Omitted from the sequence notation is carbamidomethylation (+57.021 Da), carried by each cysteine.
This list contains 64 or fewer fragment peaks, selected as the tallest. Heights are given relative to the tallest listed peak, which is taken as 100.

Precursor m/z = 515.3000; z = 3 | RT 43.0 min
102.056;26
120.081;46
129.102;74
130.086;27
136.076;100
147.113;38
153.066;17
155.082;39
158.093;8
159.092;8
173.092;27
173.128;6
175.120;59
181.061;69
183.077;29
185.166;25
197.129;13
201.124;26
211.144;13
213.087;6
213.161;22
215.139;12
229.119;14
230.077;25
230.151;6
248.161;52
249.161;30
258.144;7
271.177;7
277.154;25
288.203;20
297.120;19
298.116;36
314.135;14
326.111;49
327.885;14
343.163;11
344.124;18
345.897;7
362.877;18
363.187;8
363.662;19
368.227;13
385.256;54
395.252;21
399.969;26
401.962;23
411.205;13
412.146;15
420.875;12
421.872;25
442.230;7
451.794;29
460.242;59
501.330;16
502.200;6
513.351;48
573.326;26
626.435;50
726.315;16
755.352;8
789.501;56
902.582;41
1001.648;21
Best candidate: EANDIVLYLKPLR [99%]
Formula: C71H118N18O20 | Precursor error: +0.8 ppm | Source protein: Dynein axonemal heavy chain 17 (DNAH17, Q9UFH2) | Observed mass: 1542.878 Da
Peaks accounted for: 102.056 -> a1, 136.076 -> imm Y, 158.093 -> y1-NH3, 173.092 -> a2, 175.120 -> y1, 183.077 -> b2-H2O, 271.177 -> y2-NH3, 288.203 -> y2, 297.120 -> b3-H2O, 343.163 -> NDI internal, 368.227 -> y3-NH3, 385.256 -> y3, 395.252 -> y6++, 412.146 -> b4-H2O, 442.230 -> NDIV internal, 451.794 -> y7++, 501.330 -> y8++, 513.351 -> y4, 626.435 -> y5, 789.501 -> y6, 902.582 -> y7, 1001.648 -> y8

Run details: Sampled organism(s): Homo sapiens. Conditions of this sample: material: ejaculated spermatozoa. Digestion of the proteins employed trypsin. The spectra were recorded with HCD fragmentation.